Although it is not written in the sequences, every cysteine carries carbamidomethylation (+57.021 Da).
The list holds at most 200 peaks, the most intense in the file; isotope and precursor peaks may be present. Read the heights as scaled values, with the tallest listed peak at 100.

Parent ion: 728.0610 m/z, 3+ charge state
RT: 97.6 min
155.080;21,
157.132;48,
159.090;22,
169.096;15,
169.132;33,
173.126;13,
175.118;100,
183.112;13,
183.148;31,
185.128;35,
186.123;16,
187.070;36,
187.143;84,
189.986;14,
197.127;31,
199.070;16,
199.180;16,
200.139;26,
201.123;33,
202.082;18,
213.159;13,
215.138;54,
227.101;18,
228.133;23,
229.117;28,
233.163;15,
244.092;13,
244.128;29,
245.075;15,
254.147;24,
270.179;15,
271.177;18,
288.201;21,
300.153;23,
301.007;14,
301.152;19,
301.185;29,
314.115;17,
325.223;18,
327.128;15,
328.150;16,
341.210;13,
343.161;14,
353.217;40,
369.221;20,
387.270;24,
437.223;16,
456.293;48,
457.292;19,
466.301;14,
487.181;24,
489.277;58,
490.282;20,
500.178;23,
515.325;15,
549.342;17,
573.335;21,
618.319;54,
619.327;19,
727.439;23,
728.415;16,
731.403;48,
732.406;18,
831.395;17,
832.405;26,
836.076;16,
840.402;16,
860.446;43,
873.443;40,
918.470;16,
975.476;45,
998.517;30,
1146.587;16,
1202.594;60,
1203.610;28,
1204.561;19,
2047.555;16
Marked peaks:
y1 +R 175.118
y2 +L 288.201
y4 +SN 489.277
y5 +E 618.319
y6 +L 731.403
y7 +E 860.446
y8 +D 975.476
y11 +GGL 1202.594
b2 +TL 215.138
y2-NH3 271.177
y5-NH3++ 301.152
b2-H2O 197.127
b6-H2O 549.342
a2 187.143
int. GGL 228.133
int. GVI 270.179
int. GGLD 343.161
int. PVGV 353.217
int. PVGVI 466.301
y4 isotope 490.282
y5 isotope 619.327
y6 isotope 732.406
Best candidate: TLPVGVISNVGGLDELESNLR
Certainty: good, 90%
Not ruled out: -
Calculated monoisotopic mass: 2181.1641 Da | Mass error: -1.3 ppm | Protein match: ATP-dependent protease ATPase subunit HslU (hslU, A0A0K2G716) | Position in protein: 202-222 | Organism: Nitrospira moscoviensis | Measured neutral mass: 2181.161 Da

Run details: The sample was sourced from Nitrospira moscoviensis. Conditions of this sample: run type: fraction series; strain: M-1; genome: NZ_CP011801.1; material: cells; medium: NOB mineral salts medium with nitrite; setting: membrane bioreactor, steady state; extract: soluble protein fraction, high pH reversed-phase fractionated; fraction: high pH fraction 6. Digested with trypsin. Measured on Q Exactive.